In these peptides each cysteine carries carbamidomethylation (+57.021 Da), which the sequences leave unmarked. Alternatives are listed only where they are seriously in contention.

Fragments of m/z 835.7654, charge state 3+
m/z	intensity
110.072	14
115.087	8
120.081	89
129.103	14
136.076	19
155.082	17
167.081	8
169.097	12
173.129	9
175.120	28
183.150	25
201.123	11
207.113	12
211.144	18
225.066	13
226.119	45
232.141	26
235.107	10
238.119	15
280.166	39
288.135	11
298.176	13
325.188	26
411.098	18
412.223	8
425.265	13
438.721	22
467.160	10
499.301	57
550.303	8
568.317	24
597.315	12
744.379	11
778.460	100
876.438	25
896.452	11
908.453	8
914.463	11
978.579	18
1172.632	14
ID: ATAPQVSTSAPLSFASLPLS[Phospho]PAVGR - 0.90
Intensity explained: 78%
Backbone bonds with an ion: 6 of 24
Observed mass: 2504.274 Da
Assignments: [(778.460, "y8-H3PO4"), (120.081, "imm F"), (499.301, "y5"), (226.119, "b3-H2O"), (280.166, "internal PLS-H2O"), (175.120, "y1"), (325.188, "internal PQV"), (232.141, "y2"), (183.150, "internal PL-CO"), (876.438, "y8"), (568.317, "b6"), (438.721, "y8 2+"), (978.579, "y10-H3PO4"), (211.144, "internal PL"), (155.082, "b2-H2O"), (298.176, "internal PLS"), (207.113, "internal SF-CO"), (169.097, "internal AP"), (896.452, "b10-H2O"), (914.463, "b10"), (201.123, "internal LS"), (235.107, "internal SF"), (173.129, "internal LS-CO"), (550.303, "b6-H2O"), (412.223, "internal PQVS")]

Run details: The sample was prepared from Neurospora crassa. Recorded for this sample: strain: FGSC 2489; genotype: wild type; medium: Vogel's salts, pre-grown on 2% sucrose; treatment: glucomannodextrins; dose: 2 mM; time: 2 minute; extract: IMAC phosphopeptide enrichment. The peptides result from digestion with trypsin. Run on Q Exactive.